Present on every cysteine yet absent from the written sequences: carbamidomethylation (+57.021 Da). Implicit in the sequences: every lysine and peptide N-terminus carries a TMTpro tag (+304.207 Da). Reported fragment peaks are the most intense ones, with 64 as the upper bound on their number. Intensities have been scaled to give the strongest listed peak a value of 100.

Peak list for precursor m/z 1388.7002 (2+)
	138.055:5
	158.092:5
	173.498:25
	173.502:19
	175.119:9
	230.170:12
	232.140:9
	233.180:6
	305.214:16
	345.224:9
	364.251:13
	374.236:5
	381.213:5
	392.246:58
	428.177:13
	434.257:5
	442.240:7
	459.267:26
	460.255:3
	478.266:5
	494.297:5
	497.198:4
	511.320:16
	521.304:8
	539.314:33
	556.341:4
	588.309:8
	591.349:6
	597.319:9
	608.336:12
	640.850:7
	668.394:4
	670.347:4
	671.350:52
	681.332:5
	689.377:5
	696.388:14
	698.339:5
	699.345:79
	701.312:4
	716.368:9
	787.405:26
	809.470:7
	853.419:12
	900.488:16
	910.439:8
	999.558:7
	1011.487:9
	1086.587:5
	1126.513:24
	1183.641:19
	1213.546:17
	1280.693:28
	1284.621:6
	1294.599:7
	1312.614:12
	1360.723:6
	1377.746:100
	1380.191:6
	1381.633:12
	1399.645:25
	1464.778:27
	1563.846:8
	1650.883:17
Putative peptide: SFCPGGTDSVSPPPSVIAQENLGR (confidence 99%)
Formula: C113[13C]7H191N31[15N]2O40S | Monoisotopic mass: 2775.3822 Da | Mass error: +1.3 ppm | Matched intensity: 84% | Backbone bonds with an ion: 22 of 23 | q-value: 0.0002 | Protein's organism: Rattus norvegicus | Measured neutral mass: 2775.386 Da | Order not fixed by the main ion series: P4-G5
What each peak is:
158.09 → y1-NH3
175.12 → y1
232.14 → y2
305.21 → whole tag
345.22 → y3
364.25 → a1
381.21 → internal VSPP
392.25 → b1
428.18 → internal PGGTD
442.24 → y4-NH3
459.27 → y4
478.27 → internal PPPSV
494.30 → internal PPSVI
511.32 → a2
521.30 → b2-H2O
539.31 → b2
588.31 → y5
591.35 → internal PPPSVI
640.85 → y12++
671.35 → a3
681.33 → b3-H2O
689.38 → y13++
699.35 → b3
716.37 → y6
787.41 → y7
853.42 → b5
900.49 → y8
910.44 → b6
999.56 → y9
1011.49 → b7
1086.59 → y10
1126.51 → b8
1183.64 → y11
1213.55 → b9
1280.69 → y12
1284.62 → a10
1294.60 → b10-H2O
1312.61 → b10
1360.72 → y13-NH3
1377.75 → y13
1380.19 → precursor-NH3++
1381.63 → b11-H2O
1399.65 → b11
1464.78 → y14
1563.85 → y15
1650.88 → y16

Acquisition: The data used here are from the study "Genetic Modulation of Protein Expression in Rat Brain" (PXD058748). The specimen is from Rattus norvegicus. Experimental condition: material: whole brain. Enzyme: trypsin. The mass spectrometer used was Orbitrap Fusion, with HCD as the fragmentation method.